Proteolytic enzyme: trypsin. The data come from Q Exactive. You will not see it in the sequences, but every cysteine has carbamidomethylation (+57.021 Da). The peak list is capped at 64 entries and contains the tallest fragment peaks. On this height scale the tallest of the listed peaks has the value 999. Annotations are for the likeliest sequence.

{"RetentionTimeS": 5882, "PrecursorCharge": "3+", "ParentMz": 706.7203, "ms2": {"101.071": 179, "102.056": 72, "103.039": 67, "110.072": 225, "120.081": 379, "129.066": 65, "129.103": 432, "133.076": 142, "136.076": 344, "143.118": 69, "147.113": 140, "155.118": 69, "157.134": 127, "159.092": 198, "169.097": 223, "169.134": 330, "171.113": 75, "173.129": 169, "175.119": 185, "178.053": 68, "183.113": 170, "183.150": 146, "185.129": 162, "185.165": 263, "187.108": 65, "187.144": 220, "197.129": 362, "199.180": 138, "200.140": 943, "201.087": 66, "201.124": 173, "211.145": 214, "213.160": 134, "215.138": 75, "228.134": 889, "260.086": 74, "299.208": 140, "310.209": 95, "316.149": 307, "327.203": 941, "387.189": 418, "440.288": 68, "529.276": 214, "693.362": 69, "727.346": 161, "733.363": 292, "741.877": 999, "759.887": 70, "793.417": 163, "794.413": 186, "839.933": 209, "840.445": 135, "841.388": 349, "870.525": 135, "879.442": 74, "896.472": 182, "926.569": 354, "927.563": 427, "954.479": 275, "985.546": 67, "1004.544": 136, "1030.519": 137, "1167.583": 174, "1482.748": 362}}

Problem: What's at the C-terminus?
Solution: The residue is lysine (K).

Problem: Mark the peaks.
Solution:
* 147.113 = y1 +K
* 727.346 = y8
* 841.388 = y9 +N
* 954.479 = y10 +I
* 1167.583 = y12 +NV
* 693.362 = y14++ +AF
* 1482.748 = y15 +P
* 741.877 = y15++
* 839.933 = y17++ +PV
* 896.472 = y18++ +L
* 228.134 = b2 +NL
* 327.203 = b3 +V
* 440.288 = b4 +L
* 129.103 = y1-H2O
* 733.363 = y15-NH3++
* 200.140 = a2
* 299.208 = a3
* 101.071 = AG-CO internal
* 129.066 = AG internal
* 169.097 = PA internal
* 169.134 = PV-CO internal
* 183.150 = LP-CO internal
* 185.165 = LV-CO internal
* 197.129 = PV internal
* 211.145 = LP internal
* 213.160 = LV internal
* 529.276 = PAFNV internal
* 110.072 = H immonium
* 120.081 = F immonium

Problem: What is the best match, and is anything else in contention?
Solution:
1) NLVLPVPAFNVINGGSHAGNK [0.99]